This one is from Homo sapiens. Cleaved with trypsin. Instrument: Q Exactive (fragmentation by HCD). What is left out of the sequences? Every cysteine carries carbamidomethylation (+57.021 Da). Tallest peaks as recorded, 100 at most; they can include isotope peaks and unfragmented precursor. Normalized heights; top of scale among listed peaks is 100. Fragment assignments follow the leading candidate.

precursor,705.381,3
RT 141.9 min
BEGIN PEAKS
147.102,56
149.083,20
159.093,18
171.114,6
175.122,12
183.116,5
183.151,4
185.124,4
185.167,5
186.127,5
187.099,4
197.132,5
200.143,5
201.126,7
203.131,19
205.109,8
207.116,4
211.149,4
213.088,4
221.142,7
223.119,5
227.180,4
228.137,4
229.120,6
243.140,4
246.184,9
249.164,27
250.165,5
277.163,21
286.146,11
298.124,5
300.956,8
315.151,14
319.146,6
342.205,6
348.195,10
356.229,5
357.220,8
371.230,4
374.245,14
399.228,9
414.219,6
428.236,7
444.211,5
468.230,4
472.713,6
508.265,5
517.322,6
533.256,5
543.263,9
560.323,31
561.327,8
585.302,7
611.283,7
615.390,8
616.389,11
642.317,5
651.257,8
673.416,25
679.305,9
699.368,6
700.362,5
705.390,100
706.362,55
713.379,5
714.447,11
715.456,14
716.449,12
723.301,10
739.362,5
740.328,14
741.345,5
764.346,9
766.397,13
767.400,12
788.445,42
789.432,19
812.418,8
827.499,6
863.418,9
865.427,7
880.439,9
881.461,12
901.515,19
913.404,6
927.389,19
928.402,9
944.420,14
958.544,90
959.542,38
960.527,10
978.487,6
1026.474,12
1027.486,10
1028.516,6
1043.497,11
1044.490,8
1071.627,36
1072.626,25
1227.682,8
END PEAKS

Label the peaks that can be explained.
246.18 y2, 374.25 y3, 560.32 y4, 673.42 y5, 788.45 y6, 901.52 y7, 958.54 y8, 1071.63 y9, 277.16 b2, 348.20 b3, 740.33 b6, 944.42 b8, 1043.50 b9, 357.22 y3-NH3, 723.30 b6-NH3, 927.39 b8-NH3, 1026.47 b9-NH3, 249.16 a2, 699.37 prec-H2O+++, 171.11 int(LG), 200.14 int(QV-CO), 201.13 int(LD-CO), 228.14 int(QV), 229.12 int(LD), 342.21 int(LDL), 399.23 int(LGLD), 414.22 int(WQV), 428.24 int(LWQ), 543.26 int(DLWQ), 159.09 W immonium, 250.17 a2 iso1, 561.33 y4 iso1, 959.54 y8 iso1, 1027.49 b9-NH3 iso1, 1072.63 y9 iso1

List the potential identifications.
IYAYDNFGVLGLDLWQVK
Match probability: 0.99

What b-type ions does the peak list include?
b2, b3, b6, b8 and b9.

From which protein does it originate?
Calreticulin (CALR, P27797), residues 305 to 322.

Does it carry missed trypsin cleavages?
No, none.

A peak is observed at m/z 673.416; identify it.
m/z 673.416 is assigned as y5, that is, the last 5 residues (LWQVK), charge 1+.